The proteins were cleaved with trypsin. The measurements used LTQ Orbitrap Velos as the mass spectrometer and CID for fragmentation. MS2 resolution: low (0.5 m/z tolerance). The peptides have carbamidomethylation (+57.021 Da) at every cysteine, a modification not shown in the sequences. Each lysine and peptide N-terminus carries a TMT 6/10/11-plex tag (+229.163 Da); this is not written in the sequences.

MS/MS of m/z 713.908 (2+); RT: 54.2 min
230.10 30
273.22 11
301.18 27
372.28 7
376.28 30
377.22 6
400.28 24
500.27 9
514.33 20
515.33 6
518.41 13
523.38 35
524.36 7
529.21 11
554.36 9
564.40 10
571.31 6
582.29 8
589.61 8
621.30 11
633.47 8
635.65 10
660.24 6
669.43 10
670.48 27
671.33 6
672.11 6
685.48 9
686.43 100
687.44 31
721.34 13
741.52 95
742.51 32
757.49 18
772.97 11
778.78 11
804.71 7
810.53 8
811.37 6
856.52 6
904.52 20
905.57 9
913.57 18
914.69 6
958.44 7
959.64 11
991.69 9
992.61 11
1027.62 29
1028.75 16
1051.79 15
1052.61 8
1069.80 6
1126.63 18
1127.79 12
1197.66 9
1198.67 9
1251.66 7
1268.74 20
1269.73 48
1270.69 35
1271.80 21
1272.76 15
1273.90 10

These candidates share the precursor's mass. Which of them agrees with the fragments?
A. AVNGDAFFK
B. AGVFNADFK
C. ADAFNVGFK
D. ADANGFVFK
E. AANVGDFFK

Answer: A
b and y ions with a match: 16 for A, 7 for B, 6 for C, 6 for D and 9 for E.

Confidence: 99%
Identified fragments:
y1: 376.28
y2: 523.38
y3: 670.48
y4: 741.52
y5: 856.52
y6: 913.57
y7: 1027.62
y8: 1126.63
b1: 301.18
b2: 400.28
b3: 514.33
b4: 571.31
b5: 686.43
b6: 757.49
b7: 904.52
b4-NH3: 554.36
b5-NH3: 669.43
a1: 273.22
a2: 372.28
y1+i: 377.22
b3+i: 515.33
y2+i: 524.36
y3+i: 671.33
b5+i: 687.44
y4+i: 742.51
b7+i: 905.57
y6+i: 914.69
y7+i: 1028.75
y8+i: 1127.79